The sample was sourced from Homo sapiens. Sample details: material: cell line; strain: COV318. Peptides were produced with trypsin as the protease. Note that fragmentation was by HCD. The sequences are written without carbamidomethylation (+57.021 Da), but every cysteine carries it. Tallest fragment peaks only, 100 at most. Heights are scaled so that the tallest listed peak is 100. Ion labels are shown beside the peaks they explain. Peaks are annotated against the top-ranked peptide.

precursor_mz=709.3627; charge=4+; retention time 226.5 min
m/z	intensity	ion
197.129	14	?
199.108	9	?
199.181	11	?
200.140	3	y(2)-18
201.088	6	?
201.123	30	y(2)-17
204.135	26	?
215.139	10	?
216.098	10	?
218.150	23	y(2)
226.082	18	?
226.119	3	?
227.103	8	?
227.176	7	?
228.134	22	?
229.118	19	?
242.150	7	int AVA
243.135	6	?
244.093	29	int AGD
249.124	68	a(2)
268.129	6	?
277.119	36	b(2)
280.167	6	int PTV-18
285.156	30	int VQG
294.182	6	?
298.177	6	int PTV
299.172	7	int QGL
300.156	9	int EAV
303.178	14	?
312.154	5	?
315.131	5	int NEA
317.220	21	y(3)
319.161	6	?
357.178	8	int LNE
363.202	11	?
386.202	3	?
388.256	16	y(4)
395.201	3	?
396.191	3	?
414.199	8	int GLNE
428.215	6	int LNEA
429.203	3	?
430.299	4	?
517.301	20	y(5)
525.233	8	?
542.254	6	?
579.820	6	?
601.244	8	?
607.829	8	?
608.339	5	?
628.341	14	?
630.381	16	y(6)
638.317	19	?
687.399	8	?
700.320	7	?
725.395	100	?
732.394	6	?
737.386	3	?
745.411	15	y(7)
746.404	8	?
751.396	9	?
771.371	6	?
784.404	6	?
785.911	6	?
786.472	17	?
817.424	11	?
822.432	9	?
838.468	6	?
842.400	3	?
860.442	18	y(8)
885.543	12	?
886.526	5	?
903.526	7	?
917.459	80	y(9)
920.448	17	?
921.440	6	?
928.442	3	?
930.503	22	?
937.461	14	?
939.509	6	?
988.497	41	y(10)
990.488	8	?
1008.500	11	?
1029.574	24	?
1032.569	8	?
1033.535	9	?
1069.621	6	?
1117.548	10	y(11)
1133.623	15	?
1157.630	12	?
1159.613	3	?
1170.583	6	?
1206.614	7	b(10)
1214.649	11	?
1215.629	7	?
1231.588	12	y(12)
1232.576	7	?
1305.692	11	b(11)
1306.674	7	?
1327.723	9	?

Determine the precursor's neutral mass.
M = (m/z − 1.00728) × 4 = 2833.422 Da.

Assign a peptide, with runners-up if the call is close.
#1 FEPTVFRDTLVQGLNEAGDDLEAVAK, probability 99%